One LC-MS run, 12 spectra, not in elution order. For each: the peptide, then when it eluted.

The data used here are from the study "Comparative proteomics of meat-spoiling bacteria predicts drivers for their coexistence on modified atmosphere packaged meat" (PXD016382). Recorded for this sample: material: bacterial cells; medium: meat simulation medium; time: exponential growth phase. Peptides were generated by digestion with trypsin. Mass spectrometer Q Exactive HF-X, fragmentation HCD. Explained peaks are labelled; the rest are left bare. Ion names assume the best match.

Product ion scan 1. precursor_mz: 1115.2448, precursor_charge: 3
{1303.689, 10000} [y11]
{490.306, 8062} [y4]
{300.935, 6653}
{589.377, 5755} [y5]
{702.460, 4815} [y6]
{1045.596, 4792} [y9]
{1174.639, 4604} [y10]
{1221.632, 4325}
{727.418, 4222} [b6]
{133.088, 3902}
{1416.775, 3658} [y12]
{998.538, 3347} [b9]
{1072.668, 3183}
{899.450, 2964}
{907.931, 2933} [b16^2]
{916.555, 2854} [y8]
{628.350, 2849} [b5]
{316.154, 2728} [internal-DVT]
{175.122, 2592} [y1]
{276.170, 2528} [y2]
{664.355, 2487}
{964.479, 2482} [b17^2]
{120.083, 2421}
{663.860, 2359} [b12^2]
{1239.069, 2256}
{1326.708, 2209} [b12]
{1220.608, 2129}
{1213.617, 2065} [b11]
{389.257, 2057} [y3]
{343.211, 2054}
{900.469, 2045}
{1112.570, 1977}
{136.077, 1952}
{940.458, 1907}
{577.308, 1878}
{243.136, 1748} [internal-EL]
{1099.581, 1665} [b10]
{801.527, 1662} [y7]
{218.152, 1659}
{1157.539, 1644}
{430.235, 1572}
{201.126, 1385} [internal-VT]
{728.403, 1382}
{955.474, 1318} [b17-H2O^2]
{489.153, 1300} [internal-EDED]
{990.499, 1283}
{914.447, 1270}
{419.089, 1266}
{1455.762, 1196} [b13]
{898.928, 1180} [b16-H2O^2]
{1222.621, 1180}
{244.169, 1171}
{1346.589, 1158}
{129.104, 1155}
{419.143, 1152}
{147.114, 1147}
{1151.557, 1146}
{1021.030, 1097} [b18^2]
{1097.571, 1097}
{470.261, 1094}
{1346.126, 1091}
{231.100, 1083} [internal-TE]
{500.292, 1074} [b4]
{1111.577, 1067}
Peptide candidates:
* RTELQVGDVTNLEDEDLIEEEDVIVTLTR	99%
Retention time: 65.0 min

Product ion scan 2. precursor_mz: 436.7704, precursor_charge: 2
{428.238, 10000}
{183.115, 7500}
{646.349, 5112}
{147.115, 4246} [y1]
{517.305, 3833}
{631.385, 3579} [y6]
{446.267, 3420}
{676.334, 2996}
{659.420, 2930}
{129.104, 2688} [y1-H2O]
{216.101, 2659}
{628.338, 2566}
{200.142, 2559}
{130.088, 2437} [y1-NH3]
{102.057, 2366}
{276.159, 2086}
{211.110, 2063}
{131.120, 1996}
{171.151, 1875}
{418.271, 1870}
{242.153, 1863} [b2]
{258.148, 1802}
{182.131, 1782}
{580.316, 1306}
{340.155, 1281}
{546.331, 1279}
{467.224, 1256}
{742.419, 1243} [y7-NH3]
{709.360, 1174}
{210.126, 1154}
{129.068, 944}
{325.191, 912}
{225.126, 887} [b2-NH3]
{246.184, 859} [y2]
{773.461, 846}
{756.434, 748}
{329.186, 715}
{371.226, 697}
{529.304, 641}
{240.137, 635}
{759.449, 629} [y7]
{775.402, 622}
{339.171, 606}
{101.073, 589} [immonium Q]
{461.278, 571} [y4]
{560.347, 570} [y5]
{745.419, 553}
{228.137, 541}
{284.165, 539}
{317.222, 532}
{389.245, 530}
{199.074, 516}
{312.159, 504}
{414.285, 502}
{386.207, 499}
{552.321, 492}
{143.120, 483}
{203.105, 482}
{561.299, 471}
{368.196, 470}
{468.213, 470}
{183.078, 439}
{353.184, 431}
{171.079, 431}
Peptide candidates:
* LQAVNTVK	99%
Retention time: 29.3 min

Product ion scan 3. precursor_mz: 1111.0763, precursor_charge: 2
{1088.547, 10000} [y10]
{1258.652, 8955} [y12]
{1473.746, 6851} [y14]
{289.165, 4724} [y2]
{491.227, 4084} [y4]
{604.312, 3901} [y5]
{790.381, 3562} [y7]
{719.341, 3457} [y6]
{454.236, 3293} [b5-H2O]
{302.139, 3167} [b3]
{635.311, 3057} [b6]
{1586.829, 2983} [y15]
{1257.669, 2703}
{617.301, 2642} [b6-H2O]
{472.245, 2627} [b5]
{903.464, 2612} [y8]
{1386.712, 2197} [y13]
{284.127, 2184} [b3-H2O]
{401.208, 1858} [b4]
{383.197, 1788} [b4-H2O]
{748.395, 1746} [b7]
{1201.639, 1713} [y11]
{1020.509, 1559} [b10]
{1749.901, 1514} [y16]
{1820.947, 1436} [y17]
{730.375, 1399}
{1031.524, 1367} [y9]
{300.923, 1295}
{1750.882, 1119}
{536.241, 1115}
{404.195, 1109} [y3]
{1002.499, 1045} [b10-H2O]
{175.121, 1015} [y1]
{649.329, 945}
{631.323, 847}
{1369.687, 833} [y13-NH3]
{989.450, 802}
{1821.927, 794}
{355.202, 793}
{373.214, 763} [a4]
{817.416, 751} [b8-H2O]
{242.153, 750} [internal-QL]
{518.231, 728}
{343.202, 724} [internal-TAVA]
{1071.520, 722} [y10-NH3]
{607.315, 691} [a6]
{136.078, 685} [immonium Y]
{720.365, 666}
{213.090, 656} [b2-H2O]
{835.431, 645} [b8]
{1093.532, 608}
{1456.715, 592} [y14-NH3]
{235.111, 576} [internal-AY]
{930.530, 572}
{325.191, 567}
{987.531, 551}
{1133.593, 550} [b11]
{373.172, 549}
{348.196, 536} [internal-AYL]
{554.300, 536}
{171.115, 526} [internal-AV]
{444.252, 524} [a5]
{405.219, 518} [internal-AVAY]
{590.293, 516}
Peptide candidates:
* ETAVAYLSQGIGQLADLSDNR	99%
Retention time: 63.8 min

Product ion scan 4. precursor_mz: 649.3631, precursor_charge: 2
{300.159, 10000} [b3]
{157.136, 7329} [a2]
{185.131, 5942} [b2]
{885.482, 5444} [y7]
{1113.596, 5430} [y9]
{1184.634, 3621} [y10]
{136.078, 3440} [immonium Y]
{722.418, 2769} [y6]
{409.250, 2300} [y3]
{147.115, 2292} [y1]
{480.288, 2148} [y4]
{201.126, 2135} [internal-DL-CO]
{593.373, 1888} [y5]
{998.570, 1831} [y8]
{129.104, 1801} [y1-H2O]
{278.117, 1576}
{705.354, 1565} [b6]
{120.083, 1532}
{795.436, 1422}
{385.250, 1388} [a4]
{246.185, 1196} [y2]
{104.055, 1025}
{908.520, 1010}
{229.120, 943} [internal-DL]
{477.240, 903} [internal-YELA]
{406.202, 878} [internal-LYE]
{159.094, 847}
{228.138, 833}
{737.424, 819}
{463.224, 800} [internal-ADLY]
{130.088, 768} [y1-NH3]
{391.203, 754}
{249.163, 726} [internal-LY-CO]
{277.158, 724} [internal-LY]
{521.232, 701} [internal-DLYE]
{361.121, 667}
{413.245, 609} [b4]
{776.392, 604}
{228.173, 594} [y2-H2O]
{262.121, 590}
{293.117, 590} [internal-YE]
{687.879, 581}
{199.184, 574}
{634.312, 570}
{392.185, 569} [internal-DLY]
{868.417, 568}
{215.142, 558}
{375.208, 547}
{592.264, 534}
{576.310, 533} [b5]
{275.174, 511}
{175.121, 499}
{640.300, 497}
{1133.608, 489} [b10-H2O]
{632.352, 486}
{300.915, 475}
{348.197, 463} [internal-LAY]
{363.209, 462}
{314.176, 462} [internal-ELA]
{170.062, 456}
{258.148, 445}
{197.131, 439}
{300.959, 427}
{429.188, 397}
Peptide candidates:
* IADLYELAYVK	99%
Probable second peptide in the scan: GGYLLGEYLVSK, charge 2, m/z 649.86; its peaks: b3 278.117, b4 391.203, y7 795.436, y8 908.520
Retention time: 55.2 min

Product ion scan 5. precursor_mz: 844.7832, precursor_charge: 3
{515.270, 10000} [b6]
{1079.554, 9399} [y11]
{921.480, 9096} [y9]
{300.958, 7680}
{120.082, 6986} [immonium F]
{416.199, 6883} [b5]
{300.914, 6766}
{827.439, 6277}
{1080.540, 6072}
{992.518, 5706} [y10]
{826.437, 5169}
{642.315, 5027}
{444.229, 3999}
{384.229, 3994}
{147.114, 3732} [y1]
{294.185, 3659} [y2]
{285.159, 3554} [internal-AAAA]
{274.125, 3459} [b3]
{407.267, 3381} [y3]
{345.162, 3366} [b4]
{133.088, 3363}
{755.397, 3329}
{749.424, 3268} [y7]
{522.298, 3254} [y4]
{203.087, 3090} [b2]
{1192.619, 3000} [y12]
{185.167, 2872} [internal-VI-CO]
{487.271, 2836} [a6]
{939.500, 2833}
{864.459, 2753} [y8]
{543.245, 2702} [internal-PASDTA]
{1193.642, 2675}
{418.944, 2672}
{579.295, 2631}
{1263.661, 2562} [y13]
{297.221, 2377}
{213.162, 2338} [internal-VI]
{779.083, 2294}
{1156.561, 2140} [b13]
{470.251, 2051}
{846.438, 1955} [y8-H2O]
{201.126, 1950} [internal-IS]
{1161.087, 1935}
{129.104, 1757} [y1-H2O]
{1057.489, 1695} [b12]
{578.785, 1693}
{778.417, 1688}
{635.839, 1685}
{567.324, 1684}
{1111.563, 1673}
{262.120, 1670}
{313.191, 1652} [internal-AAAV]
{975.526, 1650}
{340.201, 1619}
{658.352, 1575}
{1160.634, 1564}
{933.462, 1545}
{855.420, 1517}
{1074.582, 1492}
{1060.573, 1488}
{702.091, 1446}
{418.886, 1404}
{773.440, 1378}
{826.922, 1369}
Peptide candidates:
* MAAAAVPASDTAVIAISAGDGVADLFK	99%
Retention time: 66.3 min

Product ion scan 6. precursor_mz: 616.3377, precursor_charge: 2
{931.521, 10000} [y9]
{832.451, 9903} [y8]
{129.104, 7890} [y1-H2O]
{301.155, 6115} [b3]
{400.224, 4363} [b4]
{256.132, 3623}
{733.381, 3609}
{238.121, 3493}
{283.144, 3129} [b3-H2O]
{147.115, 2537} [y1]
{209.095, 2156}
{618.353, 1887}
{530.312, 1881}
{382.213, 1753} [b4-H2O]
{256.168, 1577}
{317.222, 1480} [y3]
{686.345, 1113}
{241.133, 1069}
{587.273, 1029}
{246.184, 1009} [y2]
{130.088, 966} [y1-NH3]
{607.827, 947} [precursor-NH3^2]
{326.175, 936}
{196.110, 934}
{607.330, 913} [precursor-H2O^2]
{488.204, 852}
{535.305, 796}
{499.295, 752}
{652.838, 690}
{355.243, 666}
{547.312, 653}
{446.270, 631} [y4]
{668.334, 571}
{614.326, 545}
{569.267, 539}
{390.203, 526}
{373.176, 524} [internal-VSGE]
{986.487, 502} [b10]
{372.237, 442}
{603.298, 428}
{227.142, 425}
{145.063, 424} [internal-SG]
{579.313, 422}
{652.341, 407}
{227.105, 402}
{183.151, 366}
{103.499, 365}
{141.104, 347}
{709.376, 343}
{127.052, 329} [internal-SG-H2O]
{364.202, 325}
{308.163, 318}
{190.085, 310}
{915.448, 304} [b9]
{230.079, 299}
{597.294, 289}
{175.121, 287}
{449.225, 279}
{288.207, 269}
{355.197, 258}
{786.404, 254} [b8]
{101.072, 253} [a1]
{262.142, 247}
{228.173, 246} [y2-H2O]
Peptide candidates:
* QATVSGEIEAVK	99%
Retention time: 32.3 min

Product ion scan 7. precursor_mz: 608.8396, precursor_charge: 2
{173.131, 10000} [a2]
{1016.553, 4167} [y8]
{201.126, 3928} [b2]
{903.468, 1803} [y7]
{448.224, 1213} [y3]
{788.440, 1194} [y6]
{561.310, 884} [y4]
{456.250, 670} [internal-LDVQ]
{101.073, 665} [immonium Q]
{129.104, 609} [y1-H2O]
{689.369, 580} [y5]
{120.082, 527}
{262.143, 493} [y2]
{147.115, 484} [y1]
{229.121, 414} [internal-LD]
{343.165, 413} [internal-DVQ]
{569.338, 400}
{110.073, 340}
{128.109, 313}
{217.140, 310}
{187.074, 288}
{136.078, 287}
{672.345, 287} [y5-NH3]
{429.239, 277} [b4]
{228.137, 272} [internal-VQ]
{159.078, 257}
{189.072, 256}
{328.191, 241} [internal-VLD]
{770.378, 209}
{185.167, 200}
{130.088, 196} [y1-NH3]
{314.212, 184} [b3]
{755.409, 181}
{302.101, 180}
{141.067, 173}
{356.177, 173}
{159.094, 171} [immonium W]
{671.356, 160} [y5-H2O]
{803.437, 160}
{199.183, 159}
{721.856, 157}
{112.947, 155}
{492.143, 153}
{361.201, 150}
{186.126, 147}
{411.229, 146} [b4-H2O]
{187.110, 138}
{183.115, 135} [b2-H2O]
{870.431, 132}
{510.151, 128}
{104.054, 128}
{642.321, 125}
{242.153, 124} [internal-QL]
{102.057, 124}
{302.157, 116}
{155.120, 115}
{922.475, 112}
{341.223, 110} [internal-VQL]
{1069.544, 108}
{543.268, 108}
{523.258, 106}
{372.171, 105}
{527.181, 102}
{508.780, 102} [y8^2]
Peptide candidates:
* TVLDVQLWDK	99%
Retention time: 54.3 min

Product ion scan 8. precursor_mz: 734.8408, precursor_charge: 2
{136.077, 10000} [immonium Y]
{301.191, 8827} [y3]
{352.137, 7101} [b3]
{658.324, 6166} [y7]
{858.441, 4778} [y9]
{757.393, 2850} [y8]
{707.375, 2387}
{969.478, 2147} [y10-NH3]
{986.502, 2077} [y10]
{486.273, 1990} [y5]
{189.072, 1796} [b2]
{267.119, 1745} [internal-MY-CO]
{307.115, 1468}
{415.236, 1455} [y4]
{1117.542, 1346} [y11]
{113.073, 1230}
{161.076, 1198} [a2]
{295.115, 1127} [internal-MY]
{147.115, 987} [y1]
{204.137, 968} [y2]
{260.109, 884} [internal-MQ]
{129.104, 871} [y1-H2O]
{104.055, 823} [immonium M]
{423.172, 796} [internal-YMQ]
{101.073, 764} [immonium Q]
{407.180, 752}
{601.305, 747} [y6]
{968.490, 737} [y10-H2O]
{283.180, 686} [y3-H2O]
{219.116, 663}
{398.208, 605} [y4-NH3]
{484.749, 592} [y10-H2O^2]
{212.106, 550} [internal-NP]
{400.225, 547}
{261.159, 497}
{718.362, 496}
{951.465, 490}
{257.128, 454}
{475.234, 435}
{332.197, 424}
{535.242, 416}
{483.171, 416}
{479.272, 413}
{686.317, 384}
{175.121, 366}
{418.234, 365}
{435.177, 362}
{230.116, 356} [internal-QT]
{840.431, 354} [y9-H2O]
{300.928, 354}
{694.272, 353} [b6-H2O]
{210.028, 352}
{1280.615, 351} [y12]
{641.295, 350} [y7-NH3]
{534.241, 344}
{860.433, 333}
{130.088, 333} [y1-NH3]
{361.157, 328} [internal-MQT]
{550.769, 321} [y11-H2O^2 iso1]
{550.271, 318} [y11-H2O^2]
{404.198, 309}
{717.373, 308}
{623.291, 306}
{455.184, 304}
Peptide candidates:
* GMYMQTVGDANPGK	99%
Retention time: 38.5 min

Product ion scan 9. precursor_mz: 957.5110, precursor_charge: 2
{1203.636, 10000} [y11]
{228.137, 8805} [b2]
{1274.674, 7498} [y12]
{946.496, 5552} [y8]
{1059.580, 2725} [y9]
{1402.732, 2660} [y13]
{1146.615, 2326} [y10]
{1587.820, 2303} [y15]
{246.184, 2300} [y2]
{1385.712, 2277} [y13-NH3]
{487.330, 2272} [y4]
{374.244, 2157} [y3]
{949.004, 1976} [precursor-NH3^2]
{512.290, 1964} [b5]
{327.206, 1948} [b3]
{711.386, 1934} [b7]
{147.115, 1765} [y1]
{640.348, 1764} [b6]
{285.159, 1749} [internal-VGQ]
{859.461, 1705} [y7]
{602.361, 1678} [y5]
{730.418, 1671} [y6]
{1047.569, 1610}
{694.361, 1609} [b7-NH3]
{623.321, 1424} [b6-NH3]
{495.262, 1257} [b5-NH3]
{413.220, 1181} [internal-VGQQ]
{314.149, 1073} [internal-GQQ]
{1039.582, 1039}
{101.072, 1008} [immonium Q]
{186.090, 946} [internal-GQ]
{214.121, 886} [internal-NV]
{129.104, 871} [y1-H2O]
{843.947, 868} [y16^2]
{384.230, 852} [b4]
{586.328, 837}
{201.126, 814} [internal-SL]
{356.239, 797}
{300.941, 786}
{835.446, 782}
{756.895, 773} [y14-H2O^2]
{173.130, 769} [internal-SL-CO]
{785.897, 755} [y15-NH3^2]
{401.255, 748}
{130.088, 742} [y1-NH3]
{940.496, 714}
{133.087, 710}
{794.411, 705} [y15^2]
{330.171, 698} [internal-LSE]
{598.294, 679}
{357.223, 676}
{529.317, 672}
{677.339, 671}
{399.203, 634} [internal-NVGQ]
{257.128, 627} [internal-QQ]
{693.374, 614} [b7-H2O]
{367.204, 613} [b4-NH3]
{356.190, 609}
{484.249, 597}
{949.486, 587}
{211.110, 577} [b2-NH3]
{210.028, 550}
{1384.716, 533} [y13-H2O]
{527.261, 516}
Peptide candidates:
* LNVGQQAGSLSEQDLQVK	99%
Retention time: 45.2 min

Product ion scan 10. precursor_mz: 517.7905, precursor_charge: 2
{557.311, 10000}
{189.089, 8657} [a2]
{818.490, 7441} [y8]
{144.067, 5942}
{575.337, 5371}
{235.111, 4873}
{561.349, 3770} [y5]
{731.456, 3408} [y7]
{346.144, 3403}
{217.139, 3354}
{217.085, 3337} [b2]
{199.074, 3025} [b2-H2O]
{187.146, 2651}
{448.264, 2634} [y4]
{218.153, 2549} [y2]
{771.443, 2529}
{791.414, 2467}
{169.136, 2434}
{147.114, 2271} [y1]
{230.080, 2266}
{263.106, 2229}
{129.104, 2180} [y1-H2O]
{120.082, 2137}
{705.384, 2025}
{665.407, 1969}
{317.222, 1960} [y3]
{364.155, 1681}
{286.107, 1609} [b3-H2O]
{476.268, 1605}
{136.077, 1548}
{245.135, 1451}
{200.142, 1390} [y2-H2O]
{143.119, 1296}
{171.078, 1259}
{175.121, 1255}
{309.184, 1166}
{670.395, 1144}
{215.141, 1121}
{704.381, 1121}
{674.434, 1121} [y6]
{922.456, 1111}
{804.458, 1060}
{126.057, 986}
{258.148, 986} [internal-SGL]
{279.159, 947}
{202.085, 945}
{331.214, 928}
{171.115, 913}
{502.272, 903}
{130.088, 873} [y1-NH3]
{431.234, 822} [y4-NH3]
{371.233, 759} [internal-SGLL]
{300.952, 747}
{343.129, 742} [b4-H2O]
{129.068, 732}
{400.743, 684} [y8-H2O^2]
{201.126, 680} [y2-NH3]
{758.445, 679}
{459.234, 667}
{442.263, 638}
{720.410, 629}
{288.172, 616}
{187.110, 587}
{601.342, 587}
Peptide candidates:
* DTSGLLMVAK	99%
Probable second peptide in the scan: DFTIPEGVR, charge 2, m/z 517.28; its peaks: y1 175.121, b2 263.106, y3 331.214, b3 364.155, y5 557.311, y6 670.395, y7 771.443
Retention time: 47.9 min

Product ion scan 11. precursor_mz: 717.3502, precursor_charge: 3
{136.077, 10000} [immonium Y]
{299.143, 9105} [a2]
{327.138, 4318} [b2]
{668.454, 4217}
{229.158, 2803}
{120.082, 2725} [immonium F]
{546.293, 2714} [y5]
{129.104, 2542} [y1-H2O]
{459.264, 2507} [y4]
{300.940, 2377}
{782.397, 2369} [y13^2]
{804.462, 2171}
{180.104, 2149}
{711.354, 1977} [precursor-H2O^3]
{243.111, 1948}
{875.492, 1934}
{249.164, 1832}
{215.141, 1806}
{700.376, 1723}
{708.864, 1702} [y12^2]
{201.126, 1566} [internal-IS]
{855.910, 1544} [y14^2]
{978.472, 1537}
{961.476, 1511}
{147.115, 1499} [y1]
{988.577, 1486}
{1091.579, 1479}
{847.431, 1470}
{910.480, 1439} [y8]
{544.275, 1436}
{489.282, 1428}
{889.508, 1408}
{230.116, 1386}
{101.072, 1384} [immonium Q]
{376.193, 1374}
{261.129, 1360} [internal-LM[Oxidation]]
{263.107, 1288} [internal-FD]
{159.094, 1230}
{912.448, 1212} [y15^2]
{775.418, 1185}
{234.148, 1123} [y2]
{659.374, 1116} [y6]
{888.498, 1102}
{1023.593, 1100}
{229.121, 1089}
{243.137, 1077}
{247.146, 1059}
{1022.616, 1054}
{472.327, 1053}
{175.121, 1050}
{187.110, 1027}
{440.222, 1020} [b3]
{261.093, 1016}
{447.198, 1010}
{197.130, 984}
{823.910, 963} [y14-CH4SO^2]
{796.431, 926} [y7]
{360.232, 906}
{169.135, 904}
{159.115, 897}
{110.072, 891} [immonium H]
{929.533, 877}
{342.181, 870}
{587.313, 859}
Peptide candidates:
* YYLM[Oxidation]FDFMLNHISPQSK	90%
* YYLMFDFM[Oxidation]LNHISPQSK	10%
Too few site-determining ions to place the modification firmly.
Retention time: 59.5 min

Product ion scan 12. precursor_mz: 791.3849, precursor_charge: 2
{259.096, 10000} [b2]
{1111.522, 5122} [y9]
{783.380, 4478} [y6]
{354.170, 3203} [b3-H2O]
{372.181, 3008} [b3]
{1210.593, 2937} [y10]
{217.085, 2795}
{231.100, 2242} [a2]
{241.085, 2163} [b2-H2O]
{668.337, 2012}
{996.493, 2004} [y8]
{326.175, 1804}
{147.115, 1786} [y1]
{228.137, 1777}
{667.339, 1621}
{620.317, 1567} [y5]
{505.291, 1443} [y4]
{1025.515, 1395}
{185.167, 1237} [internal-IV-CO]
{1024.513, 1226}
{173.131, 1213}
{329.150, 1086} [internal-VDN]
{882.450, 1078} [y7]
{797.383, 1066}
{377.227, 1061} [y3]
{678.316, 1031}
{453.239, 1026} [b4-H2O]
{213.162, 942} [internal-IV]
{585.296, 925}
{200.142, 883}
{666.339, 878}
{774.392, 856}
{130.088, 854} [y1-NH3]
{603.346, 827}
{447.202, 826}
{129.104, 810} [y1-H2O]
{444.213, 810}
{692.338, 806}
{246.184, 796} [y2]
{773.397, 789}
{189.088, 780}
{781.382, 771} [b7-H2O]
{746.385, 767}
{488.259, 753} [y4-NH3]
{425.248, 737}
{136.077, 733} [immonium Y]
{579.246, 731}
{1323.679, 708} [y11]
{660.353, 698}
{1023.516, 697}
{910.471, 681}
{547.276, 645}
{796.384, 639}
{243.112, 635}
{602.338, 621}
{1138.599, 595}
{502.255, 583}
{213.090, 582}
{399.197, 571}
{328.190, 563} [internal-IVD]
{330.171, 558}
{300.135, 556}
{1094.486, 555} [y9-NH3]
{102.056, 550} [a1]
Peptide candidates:
* EEIVDNVYDQMVK	99%
Retention time: 51.3 min